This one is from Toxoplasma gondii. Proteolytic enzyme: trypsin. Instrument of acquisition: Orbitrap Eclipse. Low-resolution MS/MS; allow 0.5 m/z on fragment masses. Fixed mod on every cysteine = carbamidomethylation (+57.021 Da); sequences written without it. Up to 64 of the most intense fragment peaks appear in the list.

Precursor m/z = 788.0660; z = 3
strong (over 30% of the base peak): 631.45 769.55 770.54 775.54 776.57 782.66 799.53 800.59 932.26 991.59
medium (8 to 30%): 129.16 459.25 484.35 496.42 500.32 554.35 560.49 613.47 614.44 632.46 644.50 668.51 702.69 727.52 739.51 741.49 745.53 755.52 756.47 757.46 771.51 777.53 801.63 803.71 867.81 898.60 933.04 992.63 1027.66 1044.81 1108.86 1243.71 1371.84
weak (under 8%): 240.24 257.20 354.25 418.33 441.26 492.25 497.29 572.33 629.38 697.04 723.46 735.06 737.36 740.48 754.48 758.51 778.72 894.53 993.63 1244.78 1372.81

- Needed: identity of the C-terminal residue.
  K (lysine).

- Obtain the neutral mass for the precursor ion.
  A neutral mass of 2361.176 Da follows from (m/z − 1.00728) × 3.

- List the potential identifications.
  IREQGSQVESEKPHQEPQQK
Confidence in the match: very strong

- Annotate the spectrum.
  500.32	y(4)
629.38	y(5)
757.46	y(6)
894.53	y(7)
991.59	y(8)
496.42	y(8)^2
560.49	y(9)^2
668.51	y(11)^2
782.66	y(13)^2
799.53	b(7)
898.60	b(8)
1027.66	b(9)
1243.71	b(11)
1371.84	b(12)
735.06	b(13)^2
803.71	b(14)^2
867.81	b(15)^2
932.26	b(16)^2
1044.81	b(18)^2
1108.86	b(19)^2
129.16	y(1)-H2O
257.20	y(2)-H2O
613.47	b(11)-H2O^2
739.51	y(6)-H2O or b(19)^3
758.51	y(6) M+1
992.63	y(8) M+1
1244.78	b(11) M+1
1372.81	b(12) M+1

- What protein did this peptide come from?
  Transmembrane protein (TGME49_313070, S8GC70), residues 211 to 230.

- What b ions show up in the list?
  b7, b8, b9, b11, b12, b13, b14, b15, b16, b18 and b19.